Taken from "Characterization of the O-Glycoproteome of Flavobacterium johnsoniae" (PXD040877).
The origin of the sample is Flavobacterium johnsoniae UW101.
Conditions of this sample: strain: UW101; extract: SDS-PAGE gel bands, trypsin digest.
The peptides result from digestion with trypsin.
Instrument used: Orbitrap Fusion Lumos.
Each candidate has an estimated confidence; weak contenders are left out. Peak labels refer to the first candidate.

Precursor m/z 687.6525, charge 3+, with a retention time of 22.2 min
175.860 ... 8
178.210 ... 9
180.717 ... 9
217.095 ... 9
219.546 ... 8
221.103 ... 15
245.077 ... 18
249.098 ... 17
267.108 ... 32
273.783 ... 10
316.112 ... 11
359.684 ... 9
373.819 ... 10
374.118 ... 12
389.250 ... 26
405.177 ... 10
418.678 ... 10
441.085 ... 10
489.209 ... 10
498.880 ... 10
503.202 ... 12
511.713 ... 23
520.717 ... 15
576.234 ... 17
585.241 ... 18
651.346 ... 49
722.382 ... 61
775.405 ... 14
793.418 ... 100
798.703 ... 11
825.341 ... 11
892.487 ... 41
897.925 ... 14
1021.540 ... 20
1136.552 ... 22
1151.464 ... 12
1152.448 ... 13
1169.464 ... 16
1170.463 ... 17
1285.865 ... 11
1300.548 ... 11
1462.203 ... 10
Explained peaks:
m/z 389.25: y3
m/z 651.35: y5
m/z 722.38: y6
m/z 793.42: y7
m/z 892.49: y8
m/z 1136.55: y10
m/z 897.93: y16++
m/z 267.11: b2
m/z 520.72: b9++
m/z 1169.46: b10
m/z 585.24: b10++
m/z 775.41: y7-H2O
m/z 249.10: b2-H2O
m/z 418.68: b7-H2O++
m/z 511.71: b9-H2O++
m/z 1151.46: b10-H2O
m/z 1152.45: b10-NH3
m/z 576.23: b10-H2O++
m/z 245.08: DE internal
m/z 316.11: ADE internal
m/z 405.18: AAFD internal
m/z 1170.46: b10 M+1
First choice: EHKSEENADEVAAFDNKK (strong)
Modified residues: none | Error: -4.4 ppm | Share of listed intensity explained: 72% | Bonds covered: 8 of 17 | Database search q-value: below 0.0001 | Protein match: Chromosome segregation protein (Fjoh_2587, A5FGQ3) | Neutral mass: 2059.936 Da